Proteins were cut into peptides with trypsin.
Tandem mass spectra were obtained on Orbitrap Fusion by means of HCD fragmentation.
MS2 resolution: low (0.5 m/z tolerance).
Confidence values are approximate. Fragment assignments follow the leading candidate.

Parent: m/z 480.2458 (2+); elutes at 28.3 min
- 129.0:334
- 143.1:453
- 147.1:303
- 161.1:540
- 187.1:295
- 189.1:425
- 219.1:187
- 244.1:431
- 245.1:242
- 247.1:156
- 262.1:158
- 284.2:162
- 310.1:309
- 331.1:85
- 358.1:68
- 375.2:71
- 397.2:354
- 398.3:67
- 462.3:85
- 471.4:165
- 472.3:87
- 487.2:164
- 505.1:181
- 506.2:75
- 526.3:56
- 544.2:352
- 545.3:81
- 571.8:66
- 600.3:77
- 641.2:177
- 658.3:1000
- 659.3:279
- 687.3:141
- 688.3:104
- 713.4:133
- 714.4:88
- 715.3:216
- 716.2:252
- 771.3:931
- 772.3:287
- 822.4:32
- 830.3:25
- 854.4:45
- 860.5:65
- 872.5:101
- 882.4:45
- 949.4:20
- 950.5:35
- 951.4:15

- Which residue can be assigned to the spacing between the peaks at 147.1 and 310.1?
  Observed 163.0, residue mass 163.1, matched to tyrosine (Y).

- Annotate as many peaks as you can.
  y(1) (147.1); y(2) (310.1); y(3) (397.2); y(4) (544.2); y(5) (658.3); y(6) (771.3); y(7) (872.5); b(2) (189.1); y(1)-H2O (129.0); y(4)-H2O (526.3); y(5)-NH3 (641.2); y(7)-H2O (854.4); b(3)-H2O (284.2); a(2) (161.1); precursor-H2O^2 (471.4); y(4) isotope (545.3); y(5) isotope (659.3); y(6) isotope (772.3)

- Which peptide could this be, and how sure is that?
  STINFSYK (99%)

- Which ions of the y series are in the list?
  y1, y2, y3, y4, y5, y6 and y7.